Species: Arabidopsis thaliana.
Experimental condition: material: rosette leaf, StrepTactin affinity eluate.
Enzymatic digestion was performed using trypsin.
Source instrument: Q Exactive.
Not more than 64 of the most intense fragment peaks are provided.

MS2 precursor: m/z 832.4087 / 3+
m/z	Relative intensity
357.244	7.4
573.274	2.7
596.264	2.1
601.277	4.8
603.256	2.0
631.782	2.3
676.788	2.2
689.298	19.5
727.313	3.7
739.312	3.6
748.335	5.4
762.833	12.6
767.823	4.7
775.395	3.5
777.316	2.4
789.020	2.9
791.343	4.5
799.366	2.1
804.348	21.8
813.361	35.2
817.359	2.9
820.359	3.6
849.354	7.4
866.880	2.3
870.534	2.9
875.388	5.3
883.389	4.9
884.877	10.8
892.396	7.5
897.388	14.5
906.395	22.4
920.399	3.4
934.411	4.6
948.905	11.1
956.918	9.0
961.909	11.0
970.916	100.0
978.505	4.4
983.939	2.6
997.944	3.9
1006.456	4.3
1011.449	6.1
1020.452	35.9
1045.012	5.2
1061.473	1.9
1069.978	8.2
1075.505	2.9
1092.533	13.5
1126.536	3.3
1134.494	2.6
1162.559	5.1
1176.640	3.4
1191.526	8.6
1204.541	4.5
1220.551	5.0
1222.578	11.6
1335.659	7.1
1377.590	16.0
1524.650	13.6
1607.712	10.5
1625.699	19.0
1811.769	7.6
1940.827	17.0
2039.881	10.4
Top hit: TAAYGHFGRDDADFTWEVVKPL, firm
Modified residues: none; Molecular formula: C115H163N29O34; Precursor mass error: +5.0 ppm; Intensity explained: 70%; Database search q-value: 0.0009; Precursor neutral mass: 2494.204 Da; Peptide ends: one end was not made by the enzyme; Order not fixed by the main ion series: T1-A3, G5-H6, G8-D11, K20-L22
Ions assigned: 357.24 y3; 1045.01 y18^2; 1126.54 y19^2; 601.28 b6; 748.34 b7; 1191.53 b11; 596.26 b11^2; 631.78 b12^2; 1377.59 b13; 689.30 b13^2; 1524.65 b14; 762.83 b14^2; 1625.70 b15; 813.36 b15^2; 1811.77 b16; 906.40 b16^2; 1940.83 b17; 970.92 b17^2; 2039.88 b18; 1020.45 b18^2; 1069.98 b19^2; 1607.71 b15-H2O; 804.35 b15-H2O^2; 897.39 b16-H2O^2; 961.91 b17-H2O^2; 1011.45 b18-H2O^2; 1061.47 b19-NH3^2